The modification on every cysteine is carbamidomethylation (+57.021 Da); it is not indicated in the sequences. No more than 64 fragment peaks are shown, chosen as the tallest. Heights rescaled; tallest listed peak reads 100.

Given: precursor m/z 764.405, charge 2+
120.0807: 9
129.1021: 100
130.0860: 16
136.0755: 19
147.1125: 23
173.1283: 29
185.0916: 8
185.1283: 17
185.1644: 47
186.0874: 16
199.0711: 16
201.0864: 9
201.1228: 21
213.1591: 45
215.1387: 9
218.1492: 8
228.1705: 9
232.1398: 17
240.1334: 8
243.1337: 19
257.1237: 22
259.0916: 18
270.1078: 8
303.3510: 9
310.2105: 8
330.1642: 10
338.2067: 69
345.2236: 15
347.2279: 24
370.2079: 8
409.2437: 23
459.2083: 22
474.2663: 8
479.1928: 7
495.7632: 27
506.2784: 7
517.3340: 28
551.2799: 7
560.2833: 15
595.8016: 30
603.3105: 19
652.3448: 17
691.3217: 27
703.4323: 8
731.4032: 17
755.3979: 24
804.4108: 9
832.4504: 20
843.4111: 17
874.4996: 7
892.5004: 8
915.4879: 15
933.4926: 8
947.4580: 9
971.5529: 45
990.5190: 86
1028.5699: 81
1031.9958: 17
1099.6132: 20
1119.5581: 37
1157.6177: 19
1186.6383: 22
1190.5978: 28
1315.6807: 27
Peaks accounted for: 232.1398 (y(2)), 310.2105 (a(3)), 338.2067 (b(3)), 345.2236 (y(3)), 409.2437 (b(4)), 474.2663 (y(4)), 495.7632 (y(9)²⁺), 551.2799 (y(10)-H2O²⁺), 560.2833 (y(10)²⁺), 595.8016 (y(11)²⁺), 603.3105 (y(5)), 652.3448 (y(12)²⁺), 731.4032 (y(6)), 755.3979 (p-H2O²⁺), 832.4504 (y(7)), 915.4879 (y(8)-H2O), 933.4926 (y(8)), 990.5190 (y(9)), 1119.5581 (y(10)), 1190.5978 (y(11))
Rank 1: (pyro)-QLLAEGTTKEELGR
Certainty: 80%
Alternative assignments: (pyro)-QLLAEGTTKEEIGR 20%
Leucine and isoleucine cannot be told apart here.

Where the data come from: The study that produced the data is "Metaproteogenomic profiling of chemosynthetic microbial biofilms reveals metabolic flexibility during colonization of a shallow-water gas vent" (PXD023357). Experimental condition: organism: microbial mat metagenome (Epsilon- and Gammaproteobacteria); material: filamentous microbial biofilm; setting: shallow-water marine gas vent, about 3 m depth; extract: total protein, Laemmli buffer and urea, in-gel trypsin digest; method: label-free nanoLC-MS/MS, C18, Q Exactive HF, data-dependent acquisition. Proteolytic enzyme: trypsin.